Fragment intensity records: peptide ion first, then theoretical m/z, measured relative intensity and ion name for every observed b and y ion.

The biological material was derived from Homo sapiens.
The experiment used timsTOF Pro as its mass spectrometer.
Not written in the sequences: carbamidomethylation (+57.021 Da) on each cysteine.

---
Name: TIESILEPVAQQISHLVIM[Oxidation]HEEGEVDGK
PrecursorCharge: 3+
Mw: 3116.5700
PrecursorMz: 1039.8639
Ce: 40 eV
productMz: [544.298, 604.294, 657.382, 786.424, 999.438, 1146.473, 1166.584]
y: [56, 35, 56, 56, 65, 18, 100]
label: ["b_5", "y_6", "b_6", "b_7", "y_9", "y_10", "y_21²⁺"]

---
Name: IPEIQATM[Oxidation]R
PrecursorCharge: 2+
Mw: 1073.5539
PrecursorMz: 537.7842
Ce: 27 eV
productMz: [322.154, 340.187, 423.202, 494.239, 622.298, 735.382, 864.424, 961.477]
y: [67, 78, 55, 62, 39, 47, 100, 17]
label: ["y_2", "b_3", "y_3", "y_4", "y_5", "y_6", "y_7", "y_8"]

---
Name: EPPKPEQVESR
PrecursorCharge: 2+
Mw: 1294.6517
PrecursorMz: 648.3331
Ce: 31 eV
productMz: [262.151, 490.262, 618.321, 747.363, 806.404, 844.416, 905.473, 972.511, 1069.564]
y: [100, 46, 53, 85, 65, 41, 56, 25, 61]
label: ["y_2", "y_4", "y_5", "y_6", "b_7", "y_7", "b_8", "y_8", "y_9"]

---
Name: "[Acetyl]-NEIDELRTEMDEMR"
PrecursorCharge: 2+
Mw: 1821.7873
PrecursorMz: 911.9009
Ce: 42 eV
productMz: [643.257, 756.341, 912.442, 1067.461, 1180.545, 1517.642]
y: [100, 27, 27, 13, 27, 20]
label: ["b_5", "b_6", "b_7", "y_8", "y_9", "b_12"]

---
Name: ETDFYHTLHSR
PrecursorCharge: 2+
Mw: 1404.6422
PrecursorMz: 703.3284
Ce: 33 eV
productMz: [399.210, 613.342, 656.256, 750.401, 793.315, 913.464]
y: [44, 56, 52, 100, 33, 16]
label: ["y_3", "y_5", "b_5", "y_6", "b_6", "y_7"]

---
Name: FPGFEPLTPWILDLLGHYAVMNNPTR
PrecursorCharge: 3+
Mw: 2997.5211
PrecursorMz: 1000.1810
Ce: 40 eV
productMz: [302.150, 449.218, 578.261, 686.843, 743.385, 831.414, 889.445, 1172.578, 1202.573]
y: [68, 100, 49, 32, 48, 30, 25, 28, 44]
label: ["b_3", "b_4", "b_5", "y_12²⁺", "y_13²⁺", "y_7", "b_8", "b_10", "y_10"]

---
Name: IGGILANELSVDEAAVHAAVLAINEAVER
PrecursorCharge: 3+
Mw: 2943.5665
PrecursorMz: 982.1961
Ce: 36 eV
productMz: [228.134, 341.218, 454.302, 474.267, 525.340, 717.353, 746.418, 768.425, 817.455, 830.437, 901.474, 916.481, 939.489, 1014.558, 1032.540, 1058.076, 1113.626, 1114.618, 1153.603, 1184.663, 1302.685]
y: [58, 58, 45, 31, 48, 36, 27, 100, 9, 56, 56, 77, 48, 6, 62, 72, 56, 57, 81, 39, 44]
label: ["b_3", "b_4", "b_5", "y_4", "b_6", "y_6", "y_14²⁺", "b_8", "y_16²⁺", "y_7", "y_8", "b_19²⁺", "y_18²⁺", "y_9", "y_20²⁺", "b_22²⁺", "y_10", "b_23²⁺", "y_22²⁺", "y_11", "y_25²⁺"]

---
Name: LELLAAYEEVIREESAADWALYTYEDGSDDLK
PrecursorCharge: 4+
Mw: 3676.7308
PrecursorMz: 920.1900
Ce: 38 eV
productMz: [243.134, 356.218, 469.302, 521.222, 540.339, 571.746, 577.283, 611.376, 634.304, 709.820, 749.331, 765.414, 829.935, 873.451, 878.374, 903.482, 908.970, 944.489, 1002.002, 1032.525, 1041.437, 1130.560, 1142.485, 1187.102, 1305.548, 1418.632]
y: [55, 45, 67, 61, 42, 45, 73, 67, 49, 54, 64, 100, 66, 48, 90, 35, 45, 19, 57, 32, 97, 45, 45, 35, 31, 55]
label: ["b_2", "b_3", "b_4", "y_9²⁺", "b_5", "y_10²⁺", "y_5", "b_6", "y_6", "y_12²⁺", "y_7", "b_13²⁺", "b_14²⁺", "b_15²⁺", "y_8", "b_8", "b_16²⁺", "b_17²⁺", "b_18²⁺", "b_9", "y_9", "b_20²⁺", "y_10", "b_21²⁺", "y_11", "y_12"]

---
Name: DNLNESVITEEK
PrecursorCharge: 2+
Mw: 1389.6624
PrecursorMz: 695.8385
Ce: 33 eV
productMz: [230.077, 343.161, 457.204, 506.246, 586.247, 619.330, 718.398, 805.430, 885.431, 934.473, 1048.516, 1161.600]
y: [31, 65, 56, 46, 73, 45, 100, 15, 20, 53, 30, 45]
label: ["b_2", "b_3", "b_4", "y_4", "b_5", "y_5", "y_6", "y_7", "b_8", "y_8", "y_9", "y_10"]

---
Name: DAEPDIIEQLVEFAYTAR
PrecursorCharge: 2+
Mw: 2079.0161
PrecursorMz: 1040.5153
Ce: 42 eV
productMz: [510.267, 581.304, 641.278, 728.373, 754.362, 857.415, 883.404, 1197.626, 1326.669, 1352.658]
y: [80, 99, 88, 98, 87, 54, 29, 68, 100, 43]
label: ["y_4", "y_5", "b_6", "y_6", "b_7", "y_7", "b_8", "y_10", "y_11", "b_12"]

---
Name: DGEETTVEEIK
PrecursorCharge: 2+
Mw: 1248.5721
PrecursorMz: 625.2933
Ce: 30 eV
productMz: [260.197, 302.098, 431.141, 518.282, 633.236, 718.398, 819.446, 861.347, 948.488, 990.390, 1077.531]
y: [29, 51, 49, 65, 64, 58, 100, 59, 78, 55, 40]
label: ["y_2", "b_3", "b_4", "y_4", "b_6", "y_6", "y_7", "b_8", "y_8", "b_9", "y_9"]